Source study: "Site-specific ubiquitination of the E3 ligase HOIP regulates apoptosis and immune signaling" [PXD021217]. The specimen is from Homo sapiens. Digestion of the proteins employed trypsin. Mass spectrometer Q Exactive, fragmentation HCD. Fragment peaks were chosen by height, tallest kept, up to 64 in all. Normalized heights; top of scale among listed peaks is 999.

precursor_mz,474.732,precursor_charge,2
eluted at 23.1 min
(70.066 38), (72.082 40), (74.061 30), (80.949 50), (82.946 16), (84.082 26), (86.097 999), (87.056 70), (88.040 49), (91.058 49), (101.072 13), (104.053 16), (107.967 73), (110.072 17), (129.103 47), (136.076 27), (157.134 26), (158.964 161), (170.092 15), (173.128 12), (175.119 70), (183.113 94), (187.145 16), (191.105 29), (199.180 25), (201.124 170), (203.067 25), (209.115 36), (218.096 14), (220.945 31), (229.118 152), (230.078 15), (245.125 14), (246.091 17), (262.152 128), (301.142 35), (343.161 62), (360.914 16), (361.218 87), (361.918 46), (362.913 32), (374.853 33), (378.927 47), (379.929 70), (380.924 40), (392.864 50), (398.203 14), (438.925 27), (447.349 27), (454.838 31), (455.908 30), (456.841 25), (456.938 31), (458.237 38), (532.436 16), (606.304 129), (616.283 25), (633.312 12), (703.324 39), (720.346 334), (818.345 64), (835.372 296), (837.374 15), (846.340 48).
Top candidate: LDNMNVSR, probability 0.99
Theoretical neutral mass: 947.4495 Da; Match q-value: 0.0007; Source protein: E3 ubiquitin-protein ligase HUWE1 (HUWE1, Q7Z6Z7); Protein positions: 3395-3402
Identified fragments:
(70.066 38) [n/a], (72.082 40) [V immonium], (74.061 30) [n/a], (80.949 50) [n/a], (82.946 16) [n/a], (84.082 26) [n/a], (86.097 999) [L/I immonium], (87.056 70) [N immonium], (88.040 49) [D immonium], (91.058 49) [n/a], (101.072 13) [n/a], (104.053 16) [M immonium], (107.967 73) [n/a], (110.072 17) [n/a], (129.103 47) [n/a], (136.076 27) [n/a], (157.134 26) [n/a], (158.964 161) [n/a], (170.092 15) [n/a], (173.128 12) [n/a], (175.119 70) [y1+], (183.113 94) [n/a], (187.145 16) [n/a], (191.105 29) [n/a], (199.180 25) [n/a], (201.124 170) [a2+], (203.067 25) [n/a], (209.115 36) [n/a], (218.096 14) [int NM-CO], (220.945 31) [n/a], (229.118 152) [b2+], (230.078 15) [int DN], (245.125 14) [y2-NH3+], (246.091 17) [int NM], (262.152 128) [y2+], (301.142 35) [n/a], (343.161 62) [b3+], (360.914 16) [n/a], (361.218 87) [y3+], (361.918 46) [n/a], (362.913 32) [n/a], (374.853 33) [n/a], (378.927 47) [n/a], (379.929 70) [n/a], (380.924 40) [n/a], (392.864 50) [n/a], (398.203 14) [n/a], (438.925 27) [n/a], (447.349 27) [n/a], (454.838 31) [n/a], (455.908 30) [n/a], (456.841 25) [n/a], (456.938 31) [n/a], (458.237 38) [y4-NH3+], (532.436 16) [n/a], (606.304 129) [y5+], (616.283 25) [n/a], (633.312 12) [n/a], (703.324 39) [y6-NH3+], (720.346 334) [y6+], (818.345 64) [y7-NH3+], (835.372 296) [y7+], (837.374 15) [n/a], (846.340 48) [n/a].